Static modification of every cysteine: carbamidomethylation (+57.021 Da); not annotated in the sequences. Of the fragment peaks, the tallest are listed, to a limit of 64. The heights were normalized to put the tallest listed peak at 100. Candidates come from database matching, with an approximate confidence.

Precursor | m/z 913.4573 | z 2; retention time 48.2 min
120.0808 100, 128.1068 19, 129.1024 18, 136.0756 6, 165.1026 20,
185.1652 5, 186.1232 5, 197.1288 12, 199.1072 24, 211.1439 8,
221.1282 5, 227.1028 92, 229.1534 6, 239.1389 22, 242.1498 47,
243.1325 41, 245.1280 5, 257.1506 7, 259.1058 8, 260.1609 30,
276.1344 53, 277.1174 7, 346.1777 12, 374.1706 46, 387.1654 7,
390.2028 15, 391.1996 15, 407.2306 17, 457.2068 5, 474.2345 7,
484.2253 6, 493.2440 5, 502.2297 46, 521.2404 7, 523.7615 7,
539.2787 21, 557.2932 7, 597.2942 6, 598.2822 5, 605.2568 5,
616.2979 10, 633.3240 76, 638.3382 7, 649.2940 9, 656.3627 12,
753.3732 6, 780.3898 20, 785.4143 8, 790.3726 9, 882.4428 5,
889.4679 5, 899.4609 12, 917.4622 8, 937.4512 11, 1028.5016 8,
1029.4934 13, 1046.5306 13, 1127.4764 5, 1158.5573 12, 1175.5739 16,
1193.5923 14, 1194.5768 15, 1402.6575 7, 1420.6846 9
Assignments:
mz,ion
260.1609,y2
407.2306,y3
633.3240,y5
780.3898,y6
257.1506,b2
557.2932,b5
656.3627,b6
917.4622,b8
1046.5306,b9
523.7615,b9++
1193.5923,b10
597.2942,b10++
242.1498,y2-H2O
243.1325,y2-NH3
390.2028,y3-NH3
616.2979,y5-NH3
239.1389,b2-H2O
539.2787,b5-H2O
638.3382,b6-H2O
753.3732,b7-NH3
899.4609,b8-H2O
1028.5016,b9-H2O
1029.4934,b9-NH3
1175.5739,b10-H2O
1402.6575,b12-NH3
128.1068,a1
229.1534,a2
186.1232,GK internal
199.1072,PE-CO internal
227.1028,PE internal
245.1280,FP internal
259.1058,FE-H2O internal
276.1344,FQ internal
277.1174,FE internal
374.1706,EFP internal
502.2297,PEFQ internal
521.2404,FEFP internal
120.0808,immonium F
Proposed peptides:
1. [Acetyl]-LTGKDVNFEFPEFQL (more likely than not, 75%)
2. something else (less likely, 25%)

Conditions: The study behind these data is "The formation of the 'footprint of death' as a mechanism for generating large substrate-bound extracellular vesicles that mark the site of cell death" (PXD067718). The sample analysed here came from Homo sapiens. Peptides were generated by digestion with trypsin. The spectra come from Orbitrap Eclipse, and fragmentation was by HCD.